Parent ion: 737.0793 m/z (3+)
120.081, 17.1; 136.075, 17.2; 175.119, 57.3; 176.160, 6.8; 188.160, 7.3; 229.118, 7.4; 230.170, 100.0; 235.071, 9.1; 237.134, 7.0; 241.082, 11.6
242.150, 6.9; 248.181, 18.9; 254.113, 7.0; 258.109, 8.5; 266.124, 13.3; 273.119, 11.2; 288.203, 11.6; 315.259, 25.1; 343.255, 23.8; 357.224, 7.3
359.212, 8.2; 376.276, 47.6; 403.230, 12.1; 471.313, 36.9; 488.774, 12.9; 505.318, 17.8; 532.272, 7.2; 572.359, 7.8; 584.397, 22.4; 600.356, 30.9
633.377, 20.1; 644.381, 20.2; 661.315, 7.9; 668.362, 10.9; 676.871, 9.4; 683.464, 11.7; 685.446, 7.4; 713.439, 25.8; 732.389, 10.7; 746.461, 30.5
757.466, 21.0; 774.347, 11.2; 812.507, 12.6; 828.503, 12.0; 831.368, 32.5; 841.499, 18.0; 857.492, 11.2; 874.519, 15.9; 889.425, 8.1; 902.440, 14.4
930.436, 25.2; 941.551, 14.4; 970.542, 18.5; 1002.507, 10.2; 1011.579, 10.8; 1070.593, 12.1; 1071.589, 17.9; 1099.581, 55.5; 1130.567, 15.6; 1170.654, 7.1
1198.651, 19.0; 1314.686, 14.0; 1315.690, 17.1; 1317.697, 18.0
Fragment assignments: {"376.28": "y(1)", "505.32": "y(2)", "633.38": "y(3)", "746.46": "y(4)", "874.52": "y(5)", "1011.58": "y(6)", "343.26": "b(1)", "471.31": "b(2)", "600.36": "b(3)", "713.44": "b(4)", "841.50": "b(5)", "970.54": "b(6)", "1099.58": "b(7)", "1198.65": "b(8)", "668.36": "b(9)++", "732.39": "b(10)++", "857.49": "y(5)-NH3", "1317.70": "b(9)-H2O", "315.26": "a(1)", "572.36": "a(3)", "685.45": "a(4)", "1071.59": "a(7)", "1170.65": "a(8)", "230.17": "intact tag"}
Sequence: [TMT6plex]-IQELQEEVHQLQEK[TMT6plex]
Chance of being right: 99%
Calculated mass: 2208.2156 Da
Mass error: +0.2 ppm
Explained intensity: 51%
Backbone bonds with an ion: 13 of 13
Order not fixed by the main ion series: none
Probably co-isolated: [TMT6plex]-IQLVEEELDR [z=2] - y(1) 175.12, y(3) 403.23, y(4) 532.27, b(3) 584.40, y(5) 661.32, b(4) 683.46, b(5) 812.51, y(7) 889.43, b(6) 941.55, y(8) 1002.51, b(7) 1070.59, y(9) 1130.57

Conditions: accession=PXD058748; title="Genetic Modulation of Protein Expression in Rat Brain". Sample origin: Rattus norvegicus. Recorded for this sample: material: whole brain. The proteins had been digested by trypsin. Data were collected with HCD fragmentation on Orbitrap Fusion.